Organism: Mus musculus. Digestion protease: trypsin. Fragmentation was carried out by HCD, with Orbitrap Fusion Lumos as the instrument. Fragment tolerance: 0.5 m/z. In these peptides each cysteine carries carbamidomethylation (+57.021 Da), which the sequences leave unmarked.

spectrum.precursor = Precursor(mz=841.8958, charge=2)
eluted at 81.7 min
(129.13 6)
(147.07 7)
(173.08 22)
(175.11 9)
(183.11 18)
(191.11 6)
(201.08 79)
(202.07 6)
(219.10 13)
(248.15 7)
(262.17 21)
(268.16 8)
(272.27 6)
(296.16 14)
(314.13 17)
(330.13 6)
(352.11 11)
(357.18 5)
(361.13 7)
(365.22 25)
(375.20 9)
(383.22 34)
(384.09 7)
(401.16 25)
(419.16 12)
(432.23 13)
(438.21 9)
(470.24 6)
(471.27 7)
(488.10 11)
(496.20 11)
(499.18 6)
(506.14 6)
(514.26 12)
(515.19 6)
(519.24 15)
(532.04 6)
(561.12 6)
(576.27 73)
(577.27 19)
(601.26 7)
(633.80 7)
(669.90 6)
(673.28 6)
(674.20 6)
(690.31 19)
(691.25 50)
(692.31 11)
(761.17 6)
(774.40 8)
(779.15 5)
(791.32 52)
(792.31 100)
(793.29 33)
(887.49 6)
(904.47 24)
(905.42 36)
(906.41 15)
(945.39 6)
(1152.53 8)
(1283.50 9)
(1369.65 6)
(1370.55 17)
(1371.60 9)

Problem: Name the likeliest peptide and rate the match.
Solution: EAISMSCITNGSGISR
How sure: almost certain
Could also be: none close

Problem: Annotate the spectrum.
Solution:
- a2+, 173.08
- y1+, 175.11
- b2-H2O+, 183.11
- b2+, 201.08
- y2+, 262.17
- b3-H2O+, 296.16
- b3+, 314.13
- y3-H2O+, 357.18
- y3+, 375.20
- b4-H2O+, 383.22
- b4+, 401.16
- y4+, 432.23
- b5-H2O+, 514.26
- y5+, 519.24
- y6+, 576.27
- y6+ 13C, 577.27
- b6-H2O+, 601.26
- y7-NH3+, 673.28
- y7+, 690.31
- b7-H2O+, 761.17
- y8-NH3+, 774.40
- b7+, 779.15
- y8+, 791.32
- y9-NH3+, 887.49
- y9+, 904.47
- y13+, 1369.65

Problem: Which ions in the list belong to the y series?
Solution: y1, y2, y3, y4, y5, y6, y7, y8, y9 and y13.